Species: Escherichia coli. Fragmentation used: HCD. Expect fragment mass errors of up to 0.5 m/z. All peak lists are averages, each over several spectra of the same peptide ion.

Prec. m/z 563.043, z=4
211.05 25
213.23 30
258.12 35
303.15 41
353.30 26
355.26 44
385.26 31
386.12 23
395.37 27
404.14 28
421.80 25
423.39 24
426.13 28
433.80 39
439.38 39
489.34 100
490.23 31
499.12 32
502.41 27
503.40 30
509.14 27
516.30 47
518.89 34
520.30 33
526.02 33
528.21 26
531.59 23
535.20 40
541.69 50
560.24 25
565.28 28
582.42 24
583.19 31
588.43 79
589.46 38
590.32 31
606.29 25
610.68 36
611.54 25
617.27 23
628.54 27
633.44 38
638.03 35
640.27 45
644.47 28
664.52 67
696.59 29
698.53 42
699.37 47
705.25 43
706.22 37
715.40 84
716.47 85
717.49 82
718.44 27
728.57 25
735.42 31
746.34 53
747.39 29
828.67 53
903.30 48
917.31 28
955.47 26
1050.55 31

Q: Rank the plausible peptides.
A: KPEAYQWFLEQIQVWGAR
How sure: 0.99

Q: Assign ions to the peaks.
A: 489.34 [y4] | 716.47 [y6] | 588.43 [y5] | 355.26 [b3] | 303.15 [y3] | 526.02 [b8(2+)] | 490.23 [y4 M+1] | 1050.55 [b8] | 582.42 [b9(2+)]

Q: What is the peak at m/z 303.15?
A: mz=303.15; ion=y3; description=the last 3 residues (GAR), charge 1+

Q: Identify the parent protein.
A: T-protein (tyrA, P07023), residues 219 to 236.

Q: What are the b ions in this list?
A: b3, b8 and b9.

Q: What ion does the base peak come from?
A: What appears at m/z 489.34 is y4, namely the last 4 residues (WGAR), charge 1+.